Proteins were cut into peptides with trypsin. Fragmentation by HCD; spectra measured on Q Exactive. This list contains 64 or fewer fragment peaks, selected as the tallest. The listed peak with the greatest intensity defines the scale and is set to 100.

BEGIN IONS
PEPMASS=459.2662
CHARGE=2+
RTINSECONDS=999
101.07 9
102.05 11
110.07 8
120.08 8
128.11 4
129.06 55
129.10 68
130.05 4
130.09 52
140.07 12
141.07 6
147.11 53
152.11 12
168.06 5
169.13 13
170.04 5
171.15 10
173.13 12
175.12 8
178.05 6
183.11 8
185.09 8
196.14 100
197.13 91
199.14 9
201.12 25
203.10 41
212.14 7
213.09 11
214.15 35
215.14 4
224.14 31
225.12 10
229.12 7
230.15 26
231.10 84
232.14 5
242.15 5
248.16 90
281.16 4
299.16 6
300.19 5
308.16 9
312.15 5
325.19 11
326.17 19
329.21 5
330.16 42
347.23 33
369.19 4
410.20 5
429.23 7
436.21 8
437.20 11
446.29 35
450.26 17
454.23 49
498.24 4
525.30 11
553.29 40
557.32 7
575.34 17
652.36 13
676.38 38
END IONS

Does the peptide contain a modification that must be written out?
No.

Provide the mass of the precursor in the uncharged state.
Using (m/z − 1.00728) × 2, the mass is 916.518 Da.

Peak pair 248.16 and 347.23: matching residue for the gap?
Observed difference: 99.07. Matching residue: valine (V). Residue mass: 99.07.

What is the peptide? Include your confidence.
QITEVVTK
Certainty: firm

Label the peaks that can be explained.
101.07 = a1+ | 102.05 = immonium E | 129.10 = y1-H2O+ | 130.09 = y1-NH3+ | 147.11 = y1+ | 171.15 = int. VV-CO | 173.13 = int. VT-CO | 183.11 = int. VT-H2O | 199.14 = int. VV | 201.12 = int. VT | 203.10 = int. TE-CO | 213.09 = int. TE-H2O | 214.15 = a2+ | 215.14 = y4-NH3++ | 224.14 = b2-H2O+ | 225.12 = b2-NH3+ | 229.12 = int. EV | 230.15 = y2-H2O+ | 231.10 = int. TE | 242.15 = b2+ | 248.16 = y2+ | 300.19 = int. VVT | 312.15 = int. TEV-H2O | 325.19 = b3-H2O+ | 326.17 = b3-NH3+ | 329.21 = y3-H2O+ | 330.16 = int. TEV | 347.23 = y3+ | 429.23 = int. TEVV | 446.29 = y4+ | 450.26 = parent-H2O++ | 454.23 = b4-H2O+ | 553.29 = b5-H2O+ | 557.32 = y5-H2O+ | 575.34 = y5+ | 652.36 = b6-H2O+ | 676.38 = y6+

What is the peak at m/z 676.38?
The peak at m/z 676.38 is assigned to y6+, which represents the last 6 residues (TEVVTK), charge 1+.